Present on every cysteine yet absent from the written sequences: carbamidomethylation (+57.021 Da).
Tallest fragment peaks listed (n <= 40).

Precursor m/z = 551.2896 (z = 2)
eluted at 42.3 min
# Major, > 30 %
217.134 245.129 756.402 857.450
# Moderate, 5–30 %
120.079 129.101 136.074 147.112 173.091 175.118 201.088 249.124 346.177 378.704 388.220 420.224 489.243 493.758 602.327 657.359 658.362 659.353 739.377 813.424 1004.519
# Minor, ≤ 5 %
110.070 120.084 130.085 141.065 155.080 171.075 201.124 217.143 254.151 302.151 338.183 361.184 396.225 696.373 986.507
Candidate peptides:
  PFTPGLQGQ[Deamidated]R (very likely)
Mods: deamidation on Q9
Formula: C49H76N14O15
Precursor error: +2.9 ppm
Matched intensity: 75%
Protein match: Synaptopodin 2-like protein (SYNPO2L, Q9H987)
Organism: Homo sapiens
Neutral mass: 1100.565 Da
Order not shown by the fragments: G8-Q9
Interpreted peaks: {"F immonium": 120.079, "internal PG": 155.080, "y1": 175.118, "a2": 217.134, "b2": 245.129, "internal FT": 249.124, "b3": 346.177, "y3": 361.184, "y7++": 378.704, "internal PGLQ": 396.225, "y8-H2O++": 420.224, "y4": 489.243, "y9-H2O++": 493.758, "y5": 602.327, "y6": 659.353, "y7-NH3": 739.377, "y7": 756.402, "y8": 857.450, "y9-H2O": 986.507, "y9": 1004.519}

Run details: The origin of the sample is Homo sapiens. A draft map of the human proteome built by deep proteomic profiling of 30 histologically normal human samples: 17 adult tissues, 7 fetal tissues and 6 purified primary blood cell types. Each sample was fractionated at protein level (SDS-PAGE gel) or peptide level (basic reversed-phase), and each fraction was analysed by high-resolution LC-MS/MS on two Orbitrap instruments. Recorded for this sample: clinical group: histologically normal; time: adult; material: heart; extract: SDS-PAGE gel protein fractionation; method: gel fractionation, LTQ Orbitrap Elite; fraction: 01. Protein digestion was performed with trypsin. The peptide ions were fragmented by HCD.